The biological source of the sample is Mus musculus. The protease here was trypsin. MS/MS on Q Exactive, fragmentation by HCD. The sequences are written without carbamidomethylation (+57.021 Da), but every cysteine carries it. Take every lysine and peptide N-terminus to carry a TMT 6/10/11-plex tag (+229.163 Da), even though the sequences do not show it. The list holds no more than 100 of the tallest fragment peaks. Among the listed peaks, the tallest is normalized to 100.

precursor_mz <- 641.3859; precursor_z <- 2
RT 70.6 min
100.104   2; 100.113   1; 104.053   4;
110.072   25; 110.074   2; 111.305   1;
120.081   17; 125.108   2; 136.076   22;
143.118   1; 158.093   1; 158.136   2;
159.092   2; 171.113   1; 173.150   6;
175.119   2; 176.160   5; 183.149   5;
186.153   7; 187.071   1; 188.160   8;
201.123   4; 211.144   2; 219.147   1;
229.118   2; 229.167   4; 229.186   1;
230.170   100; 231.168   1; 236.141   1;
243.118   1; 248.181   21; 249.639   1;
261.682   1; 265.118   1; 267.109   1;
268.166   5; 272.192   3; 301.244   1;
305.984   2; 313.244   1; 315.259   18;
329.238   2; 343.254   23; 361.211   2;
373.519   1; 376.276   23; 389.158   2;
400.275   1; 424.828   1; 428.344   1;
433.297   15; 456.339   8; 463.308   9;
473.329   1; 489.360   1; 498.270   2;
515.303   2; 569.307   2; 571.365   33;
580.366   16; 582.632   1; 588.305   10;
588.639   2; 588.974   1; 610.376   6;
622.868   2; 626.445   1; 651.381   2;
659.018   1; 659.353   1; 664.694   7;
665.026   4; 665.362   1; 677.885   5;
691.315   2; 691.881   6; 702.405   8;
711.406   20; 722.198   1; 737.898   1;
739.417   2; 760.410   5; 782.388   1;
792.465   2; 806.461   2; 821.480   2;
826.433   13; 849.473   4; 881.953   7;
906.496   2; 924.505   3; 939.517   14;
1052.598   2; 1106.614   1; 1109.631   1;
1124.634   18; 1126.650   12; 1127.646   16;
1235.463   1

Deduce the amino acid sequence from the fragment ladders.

For the precursor at m/z 641.3859 in charge state 2+, the neutral mass is 1280.757 Da.

Stepping through the y ions from the C-terminus, beginning from water plus a proton (19.018):
y1 376.276: +357.258 = K(+229.16)
y2 433.297: +57.021 = G
y3 580.366: +147.069 = F
y4 711.406: +131.040 = M
y5 826.433: +115.027 = D
y6 939.517: +113.084 = L/I
Difference between MH+ and the last y ion: 342.25 = L/I with the terminal +229.16

b ladder, starting at 1.007 for a proton, read from the N-terminus:
b1 343.254: +342.247 = L/I with the terminal +229.16
b2 456.339: +113.085 = L/I
b3 571.365: +115.026 = D
b4 702.405: +131.040 = M
b5 849.473: +147.068 = F
b6 906.496: +57.023 = G
Subtract the last b ion from the whole peptide (MH+, less water): 357.26 = K(+229.16)

For the matched peptide, ILDMFGK, the calculated mass is 1280.757 Da. These steps cannot tell L from I.

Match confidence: 90%
Competing matches: LLDMFGK 10%
Peak assignments for the first candidate: 104.053: immonium M, 120.081: immonium F, 230.170: intact tag, 315.259: a1, 343.254: b1, 376.276: y1, 428.344: a2, 433.297: y2, 456.339: b2, 571.365: b3, 580.366: y3, 702.405: b4, 711.406: y4, 821.480: a5, 826.433: y5, 849.473: b5, 906.496: b6, 939.517: y6